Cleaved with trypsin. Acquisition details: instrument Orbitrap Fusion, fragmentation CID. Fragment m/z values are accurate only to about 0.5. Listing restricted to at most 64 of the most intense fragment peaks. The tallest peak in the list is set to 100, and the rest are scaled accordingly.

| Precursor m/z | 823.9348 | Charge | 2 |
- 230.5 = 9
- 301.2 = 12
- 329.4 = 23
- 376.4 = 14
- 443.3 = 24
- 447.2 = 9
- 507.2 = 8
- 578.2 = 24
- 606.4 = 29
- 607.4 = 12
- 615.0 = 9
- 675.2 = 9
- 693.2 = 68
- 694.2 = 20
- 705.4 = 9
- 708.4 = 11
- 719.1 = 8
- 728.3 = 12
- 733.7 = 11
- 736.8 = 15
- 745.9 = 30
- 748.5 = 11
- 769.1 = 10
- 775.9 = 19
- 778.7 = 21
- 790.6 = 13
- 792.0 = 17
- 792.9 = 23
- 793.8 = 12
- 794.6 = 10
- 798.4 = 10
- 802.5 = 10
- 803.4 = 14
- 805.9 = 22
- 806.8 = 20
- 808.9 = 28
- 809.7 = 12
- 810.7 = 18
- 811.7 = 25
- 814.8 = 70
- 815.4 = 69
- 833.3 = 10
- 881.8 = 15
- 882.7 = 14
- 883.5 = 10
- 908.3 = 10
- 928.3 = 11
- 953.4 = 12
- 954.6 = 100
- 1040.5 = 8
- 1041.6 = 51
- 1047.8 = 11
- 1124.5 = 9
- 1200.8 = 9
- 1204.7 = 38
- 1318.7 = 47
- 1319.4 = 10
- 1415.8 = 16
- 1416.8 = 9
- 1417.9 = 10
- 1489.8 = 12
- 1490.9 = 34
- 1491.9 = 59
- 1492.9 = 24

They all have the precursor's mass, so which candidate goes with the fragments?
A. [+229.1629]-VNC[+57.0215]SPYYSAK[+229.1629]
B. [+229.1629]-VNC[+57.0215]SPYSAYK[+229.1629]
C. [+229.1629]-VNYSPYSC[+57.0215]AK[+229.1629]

The peptide is [+229.1629]-VNYSPYSC[+57.0215]AK[+229.1629] (C). Matched b and y ions: 7 for A, 5 for B and 14 for C.

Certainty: secure, 99%
Marked peaks:
329.4	b1
376.4	y1
443.3	b2
606.4	b3
607.4	y3
693.2	b4
694.2	b4 13C
814.8	precursor-H2O++
953.4	b6
954.6	y6
1040.5	b7
1041.6	y7
1204.7	y8
1318.7	y9